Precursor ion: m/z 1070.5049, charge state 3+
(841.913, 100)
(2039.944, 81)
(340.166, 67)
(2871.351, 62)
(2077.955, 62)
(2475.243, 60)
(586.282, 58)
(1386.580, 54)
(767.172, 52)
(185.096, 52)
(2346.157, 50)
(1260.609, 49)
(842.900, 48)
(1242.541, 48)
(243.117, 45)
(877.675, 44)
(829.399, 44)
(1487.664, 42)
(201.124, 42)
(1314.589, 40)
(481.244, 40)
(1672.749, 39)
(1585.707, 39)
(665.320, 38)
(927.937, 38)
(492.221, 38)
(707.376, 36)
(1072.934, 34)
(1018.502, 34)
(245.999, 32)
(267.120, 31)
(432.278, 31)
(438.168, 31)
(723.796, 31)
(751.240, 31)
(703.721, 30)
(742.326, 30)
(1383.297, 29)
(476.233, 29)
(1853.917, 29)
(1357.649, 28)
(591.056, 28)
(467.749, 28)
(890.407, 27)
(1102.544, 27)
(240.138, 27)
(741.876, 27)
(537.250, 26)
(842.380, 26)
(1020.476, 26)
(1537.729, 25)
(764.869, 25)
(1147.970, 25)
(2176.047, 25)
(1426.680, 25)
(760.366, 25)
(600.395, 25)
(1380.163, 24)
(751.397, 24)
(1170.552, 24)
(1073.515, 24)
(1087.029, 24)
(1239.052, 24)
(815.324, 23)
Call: GGAGPPGPEGGKGP[Oxidation]AGPP[Oxidation]GPP[Oxidation]GTSGPP[Oxidation]GLQGM[Oxidation]PGER (20%) or GGAGPP[Oxidation]GPEGGKGPAGP[Oxidation]PGPP[Oxidation]GTSGPP[Oxidation]GLQGM[Oxidation]PGER (10%)
Localization is not certain.
Observed mass: 3208.493 Da
Explained peaks (best match):
1073.515: y10
537.250: y10^2
1170.552: y11
1314.589: y13
1585.707: y16
2077.955: y22
340.166: b5
1260.609: b16
1357.649: b17
2039.944: b25
1020.476: b25^2
1426.680: y31-H2O^2
476.233: b7-H2O

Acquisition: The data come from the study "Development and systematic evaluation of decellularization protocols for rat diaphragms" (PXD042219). The sample derives from Rattus norvegicus. Digest: trypsin. Instrument for these spectra: impact II.